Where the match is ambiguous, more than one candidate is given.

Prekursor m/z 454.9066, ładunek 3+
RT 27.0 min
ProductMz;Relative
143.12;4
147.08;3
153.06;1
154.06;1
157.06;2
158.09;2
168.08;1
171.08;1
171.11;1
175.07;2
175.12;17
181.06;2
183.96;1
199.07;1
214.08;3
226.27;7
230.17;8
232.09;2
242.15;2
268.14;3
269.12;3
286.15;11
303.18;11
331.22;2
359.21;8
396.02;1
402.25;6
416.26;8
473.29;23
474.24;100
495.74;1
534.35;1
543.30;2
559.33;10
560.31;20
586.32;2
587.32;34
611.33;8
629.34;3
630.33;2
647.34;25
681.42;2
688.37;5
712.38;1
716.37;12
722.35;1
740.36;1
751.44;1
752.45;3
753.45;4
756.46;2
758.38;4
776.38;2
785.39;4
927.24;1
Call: (tmt)-EDLESSGLQR (99%)
PTMs: a TMT 6/10/11-plex tag on the N-terminus
Chemical formula: C53[13C]4H96N15[15N]O22
Calculated mass: 1361.6990 Da
Precursor mass error: -0.7 ppm
Intensity explained: 85%
Bond coverage: 9 of 9
Precursor neutral mass: 1361.698 Da
Matched peaks: 474.24 = b2, 587.32 = b3, 647.34 = y6, 473.29 = y4, 560.31 = y5, 175.12 = y1, 716.37 = b4, 286.15 = y2-NH3, 303.18 = y2, 559.33 = a3, 416.26 = y3, 359.21 = b1, 230.17 = cleaved tag, 688.37 = a4, 758.38 = y7-H2O, 785.39 = b5-H2O, 143.12 = int. GL-CO, 629.34 = y6-H2O, 214.08 = int. SSG-H2O, 147.08 = int. SS-CO, 630.33 = y6-NH3, 776.38 = y7, 158.09 = y1-NH3, 331.22 = a1, 175.07 = int. SS, 242.15 = int. LQ, 232.09 = int. SSG, 157.06 = int. SS-H2O, 171.11 = int. GL

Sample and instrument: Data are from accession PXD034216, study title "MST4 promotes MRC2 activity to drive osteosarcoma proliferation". The sample material stems from Homo sapiens. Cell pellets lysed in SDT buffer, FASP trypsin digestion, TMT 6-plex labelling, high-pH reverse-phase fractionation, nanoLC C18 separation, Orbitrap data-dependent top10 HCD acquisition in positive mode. The digesting enzyme was trypsin. The spectra come from Orbitrap Fusion, and fragmentation was by HCD.